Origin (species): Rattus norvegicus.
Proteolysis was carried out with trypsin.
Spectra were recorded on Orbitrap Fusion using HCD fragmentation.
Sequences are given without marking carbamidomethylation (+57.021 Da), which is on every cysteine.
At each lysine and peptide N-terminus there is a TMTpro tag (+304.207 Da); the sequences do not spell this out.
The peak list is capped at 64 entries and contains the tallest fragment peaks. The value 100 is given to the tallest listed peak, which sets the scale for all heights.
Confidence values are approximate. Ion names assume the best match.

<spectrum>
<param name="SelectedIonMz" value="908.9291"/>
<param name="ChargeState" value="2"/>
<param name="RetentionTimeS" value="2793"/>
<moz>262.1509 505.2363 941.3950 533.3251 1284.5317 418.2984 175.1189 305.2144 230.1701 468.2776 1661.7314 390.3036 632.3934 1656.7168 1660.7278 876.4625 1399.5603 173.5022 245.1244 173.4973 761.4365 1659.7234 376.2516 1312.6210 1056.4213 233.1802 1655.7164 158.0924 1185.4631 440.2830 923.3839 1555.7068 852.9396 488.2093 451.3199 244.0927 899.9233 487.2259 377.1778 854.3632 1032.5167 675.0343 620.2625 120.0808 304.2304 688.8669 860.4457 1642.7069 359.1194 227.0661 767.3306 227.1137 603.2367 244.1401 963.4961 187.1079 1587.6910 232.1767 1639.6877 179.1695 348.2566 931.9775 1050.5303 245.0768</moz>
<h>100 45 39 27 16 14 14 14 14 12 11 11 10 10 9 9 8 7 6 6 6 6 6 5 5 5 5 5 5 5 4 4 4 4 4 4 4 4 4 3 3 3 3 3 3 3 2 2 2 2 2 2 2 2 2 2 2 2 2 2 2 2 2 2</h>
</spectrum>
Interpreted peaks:
- y(2), 262.1509
- y(4), 505.2363
- y(8), 941.3950
- b(2), 533.3251
- y(11), 1284.5317
- b(1), 418.2984
- y(1), 175.1189
- cleaved tag, 305.2144
- a(1), 390.3036
- b(3), 632.3934
- b(5), 876.4625
- y(12), 1399.5603
- y(2)-NH3, 245.1244
- b(4), 761.4365
- b(9), 1312.6210
- y(9), 1056.4213
- y(1)-NH3, 158.0924
- y(10), 1185.4631
- y(8)-H2O, 923.3839
- b(11), 1555.7068
- y(4)-NH3, 488.2093
- internal DQ, 244.0927
- precursor-H2O^2, 899.9233
- y(4)-H2O, 487.2259
- y(3), 377.1778
- y(7), 854.3632
- b(7)-H2O, 1032.5167
- y(5), 620.2625
- imm. F, 120.0808
- internal DQD, 359.1194
- internal ED-H2O, 227.0661
- y(6), 767.3306
- y(5)-NH3, 603.2367
- y(2)-H2O, 244.1401
- b(6), 963.4961
- b(7), 1050.5303
- internal ED, 245.0768
Proposed sequence: LDVEDSSFDQDSR
Probability correct: 99%
Modifications: only the fixed ones; Theoretical neutral mass: 1815.8447 Da; Observed mass: 1815.844 Da